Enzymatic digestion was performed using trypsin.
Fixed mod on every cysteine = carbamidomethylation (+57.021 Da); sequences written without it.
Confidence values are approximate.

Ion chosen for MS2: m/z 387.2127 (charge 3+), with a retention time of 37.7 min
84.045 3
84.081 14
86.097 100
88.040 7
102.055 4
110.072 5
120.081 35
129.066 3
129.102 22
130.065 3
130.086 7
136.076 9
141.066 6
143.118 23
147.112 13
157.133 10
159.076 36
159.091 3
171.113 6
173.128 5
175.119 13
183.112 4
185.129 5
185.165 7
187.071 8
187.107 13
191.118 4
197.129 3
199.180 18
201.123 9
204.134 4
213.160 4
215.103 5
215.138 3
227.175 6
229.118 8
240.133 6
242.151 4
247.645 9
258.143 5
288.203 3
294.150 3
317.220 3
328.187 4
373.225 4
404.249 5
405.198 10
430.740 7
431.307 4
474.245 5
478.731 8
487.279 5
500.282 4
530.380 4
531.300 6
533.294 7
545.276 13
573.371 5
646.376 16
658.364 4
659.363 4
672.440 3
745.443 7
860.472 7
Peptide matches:
  DALDVLEKEK (firm)
Cleavages seen: 7 of 9; Residues the ladder does not order: D1-A2, K8-E9
Fragment annotation:
mz,ion
84.045,E-H2O immonium
84.081,K-NH3 immonium
86.097,L/I immonium
88.040,a_1
102.055,E immonium
129.102,y_1-H2O
130.086,y_1-NH3
147.112,y_1
159.076,a_2
187.071,b_2
258.143,y_2-H2O
328.187,internal LDV
373.225,y_6++
404.249,y_3
430.740,y_7++
487.279,y_8++
533.294,y_4
646.376,y_5
745.443,y_6
860.472,y_7